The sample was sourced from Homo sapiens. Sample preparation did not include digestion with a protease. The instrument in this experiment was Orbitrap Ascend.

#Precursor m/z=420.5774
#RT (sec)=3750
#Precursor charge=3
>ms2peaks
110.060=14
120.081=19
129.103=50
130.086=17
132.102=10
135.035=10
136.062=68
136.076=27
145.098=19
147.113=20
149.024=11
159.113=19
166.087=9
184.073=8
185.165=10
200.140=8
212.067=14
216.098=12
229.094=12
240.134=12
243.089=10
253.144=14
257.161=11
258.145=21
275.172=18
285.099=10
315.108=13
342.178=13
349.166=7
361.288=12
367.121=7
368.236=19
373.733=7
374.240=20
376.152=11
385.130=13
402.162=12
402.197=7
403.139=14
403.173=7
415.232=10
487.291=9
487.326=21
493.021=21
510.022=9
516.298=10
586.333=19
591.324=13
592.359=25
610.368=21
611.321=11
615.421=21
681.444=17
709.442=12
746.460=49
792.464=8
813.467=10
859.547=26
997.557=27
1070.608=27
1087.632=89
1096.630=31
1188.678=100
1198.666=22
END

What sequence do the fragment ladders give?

The precursor's neutral mass is 1258.710 Da, given m/z 420.5774 and charge 3+.

y ions in order from the C-terminus, measured from water plus a proton (19.018):
y1 147.113: +128.095 = K
y2 275.172: +128.059 = Q
y3 374.240: +99.068 = V
y4 487.326: +113.086 = L/I
y5 615.421: +128.095 = K
y6 746.460: +131.039 = M
y7 859.547: +113.087 = L/I
y9 1087.632: +228.085 = a gap consistent with M + P, or N + N
y10 1188.678: +101.046 = T
The last y ion falls 71.04 short of MH+, which corresponds to A

Combined: AT[gap 228.085]LMKLVQK. These steps give only the mass of each gap. L = Leu or Ile.

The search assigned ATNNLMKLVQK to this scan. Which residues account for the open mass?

228.085 Da is NN, whose residues add up to 228.086.
Its calculated mass is 1258.707 Da, and the precursor gives 1258.710.

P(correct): 99%
Peak annotations:
147.113	y1
275.172	y2
374.240	y3
487.326	y4
615.421	y5
746.460	y6
373.733	y6 2+
859.547	y7
1087.632	y9
1188.678	y10
129.103	y1-H2O
130.086	y1-NH3
257.161	y2-H2O
258.145	y2-NH3
1070.608	y9-NH3
586.333	y10-NH3 2+
145.098	a2
342.178	int NNL